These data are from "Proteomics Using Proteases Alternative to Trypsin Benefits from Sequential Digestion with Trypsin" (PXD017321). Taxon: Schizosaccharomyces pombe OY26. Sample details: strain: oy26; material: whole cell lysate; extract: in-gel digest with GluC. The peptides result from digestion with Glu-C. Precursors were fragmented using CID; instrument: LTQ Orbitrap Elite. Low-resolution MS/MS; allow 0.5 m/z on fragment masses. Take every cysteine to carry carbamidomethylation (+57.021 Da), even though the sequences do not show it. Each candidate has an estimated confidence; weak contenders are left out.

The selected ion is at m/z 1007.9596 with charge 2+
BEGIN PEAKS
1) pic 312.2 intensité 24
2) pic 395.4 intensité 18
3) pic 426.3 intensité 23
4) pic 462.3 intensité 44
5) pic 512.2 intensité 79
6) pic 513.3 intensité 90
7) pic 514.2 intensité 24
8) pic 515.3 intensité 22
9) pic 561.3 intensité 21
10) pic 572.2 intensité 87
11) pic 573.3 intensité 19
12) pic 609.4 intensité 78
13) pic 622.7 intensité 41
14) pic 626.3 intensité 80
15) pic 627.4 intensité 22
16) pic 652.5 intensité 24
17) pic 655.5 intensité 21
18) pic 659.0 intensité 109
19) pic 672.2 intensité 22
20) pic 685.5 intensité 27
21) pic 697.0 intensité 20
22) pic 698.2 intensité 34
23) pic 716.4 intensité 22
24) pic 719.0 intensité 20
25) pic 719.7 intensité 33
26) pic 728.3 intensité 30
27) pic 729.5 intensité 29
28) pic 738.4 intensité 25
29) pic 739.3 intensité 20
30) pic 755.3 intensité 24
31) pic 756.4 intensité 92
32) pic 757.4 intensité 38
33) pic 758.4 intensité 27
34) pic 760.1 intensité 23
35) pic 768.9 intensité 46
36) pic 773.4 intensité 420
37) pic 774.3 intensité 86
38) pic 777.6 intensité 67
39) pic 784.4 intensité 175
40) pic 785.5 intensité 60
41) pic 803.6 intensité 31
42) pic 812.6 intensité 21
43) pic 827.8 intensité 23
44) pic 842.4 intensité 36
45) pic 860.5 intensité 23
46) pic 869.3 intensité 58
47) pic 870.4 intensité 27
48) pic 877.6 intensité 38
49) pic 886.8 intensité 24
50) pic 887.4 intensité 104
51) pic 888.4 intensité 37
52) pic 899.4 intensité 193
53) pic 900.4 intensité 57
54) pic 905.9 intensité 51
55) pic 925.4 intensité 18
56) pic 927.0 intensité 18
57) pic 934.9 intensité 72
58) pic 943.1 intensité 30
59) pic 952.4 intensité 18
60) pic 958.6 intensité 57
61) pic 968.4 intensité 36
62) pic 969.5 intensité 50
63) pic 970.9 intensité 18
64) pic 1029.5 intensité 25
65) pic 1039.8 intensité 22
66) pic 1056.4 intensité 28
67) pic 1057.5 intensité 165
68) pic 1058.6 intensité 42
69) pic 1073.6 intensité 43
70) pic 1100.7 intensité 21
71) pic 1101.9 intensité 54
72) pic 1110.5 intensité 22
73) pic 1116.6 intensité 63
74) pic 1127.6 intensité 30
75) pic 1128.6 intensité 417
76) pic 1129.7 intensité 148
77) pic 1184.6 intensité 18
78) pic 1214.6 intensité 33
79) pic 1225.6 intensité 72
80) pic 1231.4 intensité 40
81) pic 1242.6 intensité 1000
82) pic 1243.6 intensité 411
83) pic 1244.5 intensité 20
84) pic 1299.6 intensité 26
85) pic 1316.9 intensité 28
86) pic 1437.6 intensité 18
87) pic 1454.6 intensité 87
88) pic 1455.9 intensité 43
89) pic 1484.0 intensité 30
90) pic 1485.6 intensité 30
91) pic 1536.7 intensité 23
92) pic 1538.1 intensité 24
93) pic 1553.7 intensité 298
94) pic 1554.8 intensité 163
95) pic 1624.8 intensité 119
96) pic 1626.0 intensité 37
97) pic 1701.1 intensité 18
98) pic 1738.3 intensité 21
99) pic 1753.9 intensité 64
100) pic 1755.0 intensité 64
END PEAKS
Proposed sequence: RGWGDLVN[Deamidated]SAANPDVAENE
Probability correct: 0.99
Competing matches: none
Elemental formula: C84H127N25O33
Intensity explained: 69%
Backbone bonds with an ion: 11 of 18
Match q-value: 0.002
From protein: Ribosome-associated protein oga1 (oga1, O42914)
Residues: 139-157
Protein's organism: Schizosaccharomyces pombe
Residues whose order the peaks leave open: R1-D5, S9-A10, P13-D14, N18-E19
Peak labels: {"y4": 462.3, "y5": 561.3, "b5": 572.2, "b5 isotope": 573.3, "b6": 685.5, "y7-H2O": 755.3, "a7": 756.4, "y7": 773.4, "y7 isotope": 774.3, "b7": 784.4, "b7 isotope": 785.5, "y8-H2O": 869.3, "y8": 887.4, "y8 isotope": 888.4, "b8": 899.4, "b8 isotope": 900.4, "b9-H2O": 968.4, "b9-NH3": 969.5, "b10": 1057.5, "b10 isotope": 1058.6, "b11-H2O": 1110.5, "y11": 1116.6, "b11": 1128.6, "b11 isotope": 1129.7, "b12-NH3": 1225.6, "y12": 1231.4, "b12": 1242.6, "b12 isotope": 1243.6, "b14-NH3": 1437.6, "b14": 1454.6, "b15-NH3": 1536.7, "b15": 1553.7, "b15 isotope": 1554.8, "b16": 1624.8, "b16 isotope": 1626.0, "b17": 1753.9, "b17 isotope": 1755.0}